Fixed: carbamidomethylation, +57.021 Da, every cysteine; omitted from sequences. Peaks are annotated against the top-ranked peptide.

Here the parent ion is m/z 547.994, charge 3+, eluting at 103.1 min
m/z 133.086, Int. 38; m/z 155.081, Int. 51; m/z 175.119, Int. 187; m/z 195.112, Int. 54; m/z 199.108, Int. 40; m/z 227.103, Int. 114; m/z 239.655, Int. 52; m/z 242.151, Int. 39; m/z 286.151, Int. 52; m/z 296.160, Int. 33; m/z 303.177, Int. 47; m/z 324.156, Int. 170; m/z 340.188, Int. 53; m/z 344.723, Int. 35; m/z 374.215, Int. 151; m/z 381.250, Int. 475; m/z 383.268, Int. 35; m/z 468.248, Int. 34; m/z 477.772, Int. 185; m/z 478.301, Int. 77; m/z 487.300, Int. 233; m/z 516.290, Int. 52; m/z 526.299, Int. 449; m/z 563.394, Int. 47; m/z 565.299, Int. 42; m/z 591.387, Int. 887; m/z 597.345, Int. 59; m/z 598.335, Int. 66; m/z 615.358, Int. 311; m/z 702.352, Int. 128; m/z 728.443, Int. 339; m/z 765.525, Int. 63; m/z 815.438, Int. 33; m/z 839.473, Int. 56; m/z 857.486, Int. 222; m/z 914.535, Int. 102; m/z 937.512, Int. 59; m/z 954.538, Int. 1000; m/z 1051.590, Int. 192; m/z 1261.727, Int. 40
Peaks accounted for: y(1) = 175.119; y(2) = 303.177; y(3) = 374.215; y(4) = 487.300; y(5) = 615.358; y(6) = 728.443; y(7) = 857.486; y(8) = 954.538; y(8)++ = 477.772; y(9) = 1051.590; y(9)++ = 526.299; y(11) = 1261.727; b(4) = 381.250; b(5) = 478.301; b(6) = 591.387; b(9) = 914.535; y(2)-NH3 = 286.151; y(5)-NH3 = 598.335; y(7)-H2O = 839.473; y(8)-NH3 = 937.512; a(6) = 563.394; internal-PG = 155.081; internal-PP = 195.112; internal-PE-CO = 199.108; internal-PE = 227.103; internal-IQ = 242.151; internal-PPE = 324.156; internal-PEI = 340.188; internal-PEIQ = 468.248; internal-PPEIQ = 565.299
Suggested sequence: (me2)-VPGVPLPPEIQLAQR
Reliability: strong
Mods: dimethylation on the N-terminus | Theoretical neutral mass: 1640.9614 Da | Matched intensity: 92% | Bond coverage: 11 of 14 | Stretches of unproven order: V1-V4

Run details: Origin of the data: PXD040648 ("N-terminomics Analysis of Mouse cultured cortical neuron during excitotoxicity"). The sample derives from Mus musculus. Sample details: strain: C57BL/6; material: primary cortical neurons (embryonic, 7 days in vitro); medium: neurobasal medium with B27; extract: N-terminal peptide enrichment (TAILS); fraction: fraction 1. The protein sample was treated with trypsin for digestion. Instrument: LTQ Orbitrap; fragmentation: HCD.